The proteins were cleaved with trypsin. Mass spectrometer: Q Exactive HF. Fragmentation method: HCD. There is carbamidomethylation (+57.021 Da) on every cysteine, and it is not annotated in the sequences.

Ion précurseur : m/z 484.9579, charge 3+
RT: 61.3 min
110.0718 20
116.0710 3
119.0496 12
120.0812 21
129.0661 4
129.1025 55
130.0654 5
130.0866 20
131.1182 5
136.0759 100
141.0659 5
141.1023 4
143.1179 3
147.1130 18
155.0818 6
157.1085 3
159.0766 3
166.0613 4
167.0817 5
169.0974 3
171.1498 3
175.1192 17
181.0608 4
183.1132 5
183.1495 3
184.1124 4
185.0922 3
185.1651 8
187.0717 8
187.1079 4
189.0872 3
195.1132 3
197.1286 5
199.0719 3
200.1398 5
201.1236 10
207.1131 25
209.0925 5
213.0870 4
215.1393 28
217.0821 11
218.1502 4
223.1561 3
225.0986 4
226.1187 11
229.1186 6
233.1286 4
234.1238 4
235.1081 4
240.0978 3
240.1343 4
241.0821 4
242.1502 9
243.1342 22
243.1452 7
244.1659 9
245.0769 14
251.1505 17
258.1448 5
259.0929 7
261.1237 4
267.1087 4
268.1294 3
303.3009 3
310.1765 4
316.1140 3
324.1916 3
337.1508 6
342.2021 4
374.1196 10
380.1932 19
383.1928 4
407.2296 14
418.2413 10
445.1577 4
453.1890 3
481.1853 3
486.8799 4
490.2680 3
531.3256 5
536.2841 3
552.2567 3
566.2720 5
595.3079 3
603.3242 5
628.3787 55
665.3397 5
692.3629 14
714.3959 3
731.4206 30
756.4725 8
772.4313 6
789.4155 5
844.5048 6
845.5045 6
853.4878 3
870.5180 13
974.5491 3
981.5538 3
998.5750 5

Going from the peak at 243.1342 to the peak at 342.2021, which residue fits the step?
The peaks are 99.0679 apart, matching valine (V) with residue mass 99.0684.

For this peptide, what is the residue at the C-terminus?
Arginine (R)

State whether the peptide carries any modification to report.
None to report.

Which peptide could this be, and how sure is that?
1) IEVLQNKPLSVGR	99%

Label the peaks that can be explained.
175.1192 y1 +R | 418.2413 y4 +SVG | 531.3256 y5 +L | 628.3787 y6 +P | 756.4725 y7 +K | 870.5180 y8 +N | 998.5750 y9 +Q | 243.1342 b2 +IE | 342.2021 b3 +V | 157.1085 y1-H2O | 853.4878 y8-NH3 | 981.5538 y9-NH3 | 324.1916 b3-H2O | 215.1393 a2

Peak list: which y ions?
y1, y4, y5, y6, y7, y8 and y9.